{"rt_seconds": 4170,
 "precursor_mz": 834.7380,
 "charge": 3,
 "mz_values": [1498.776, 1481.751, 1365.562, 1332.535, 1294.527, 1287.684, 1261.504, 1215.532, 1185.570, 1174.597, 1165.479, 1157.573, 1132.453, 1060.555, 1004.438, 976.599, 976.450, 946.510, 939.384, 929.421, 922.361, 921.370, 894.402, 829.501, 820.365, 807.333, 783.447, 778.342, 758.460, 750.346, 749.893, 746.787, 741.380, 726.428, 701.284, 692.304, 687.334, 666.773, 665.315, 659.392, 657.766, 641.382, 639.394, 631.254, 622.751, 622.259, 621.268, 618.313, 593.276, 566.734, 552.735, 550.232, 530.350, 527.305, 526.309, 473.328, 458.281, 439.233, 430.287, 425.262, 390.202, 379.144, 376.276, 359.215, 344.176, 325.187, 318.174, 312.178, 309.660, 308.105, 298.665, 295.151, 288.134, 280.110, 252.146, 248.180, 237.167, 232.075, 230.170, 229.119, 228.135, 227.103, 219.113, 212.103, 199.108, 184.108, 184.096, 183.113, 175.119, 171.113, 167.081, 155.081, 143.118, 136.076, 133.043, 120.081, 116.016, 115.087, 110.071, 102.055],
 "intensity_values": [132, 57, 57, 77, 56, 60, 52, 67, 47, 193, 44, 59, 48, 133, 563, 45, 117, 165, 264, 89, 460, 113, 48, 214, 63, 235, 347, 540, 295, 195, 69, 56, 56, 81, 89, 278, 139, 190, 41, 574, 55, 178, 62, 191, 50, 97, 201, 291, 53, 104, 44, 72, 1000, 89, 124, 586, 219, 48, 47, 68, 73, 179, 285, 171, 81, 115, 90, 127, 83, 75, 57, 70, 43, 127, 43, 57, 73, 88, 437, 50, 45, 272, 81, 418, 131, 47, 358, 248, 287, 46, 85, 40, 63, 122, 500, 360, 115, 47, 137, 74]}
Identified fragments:
E immonium 102.055
H immonium 110.071
C(cam) immonium 133.043
Y immonium 136.076
y1 175.119
intact tag 230.170
y2-NH3 295.151
y2 312.178
PNL internal 325.187
b1 359.215
y3 425.262
a2 430.287
PNLN internal 439.233
b2 458.281
y4 526.309
b3 618.313
y5 639.394
y6 726.428
y13-NH3 2+ 741.380
y13 2+ 749.893
a4 750.346
b4 778.342
y7 783.447
y8 946.510
b6 1004.438
y9 1060.555
y10-NH3 1157.573
y10 1174.597
b8 1215.532
y11 1287.684
y13-NH3 1481.751
y13 1498.776
Proposed sequence: [TMT6plex]-EVC[Carbamidomethyl]C[Carbamidomethyl]PEPNLNNYGSITLHR - almost certain, 99%
Molecular formula: C103[13C]4H169N30[15N]O34S2; Calculated mass: 2501.1994 Da; Precursor mass error: -2.9 ppm; Explained intensity: 36%; Bond coverage: 16 of 18; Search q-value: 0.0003; Protein's organism: Bos taurus; Precursor neutral mass: 2501.192 Da; Stretches of unproven order: P5-E6, P7-N8

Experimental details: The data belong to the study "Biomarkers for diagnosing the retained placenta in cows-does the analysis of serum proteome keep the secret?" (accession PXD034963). Origin (species): Bos taurus. Enzymatic digestion was performed using trypsin. Acquisition was done on Q Exactive.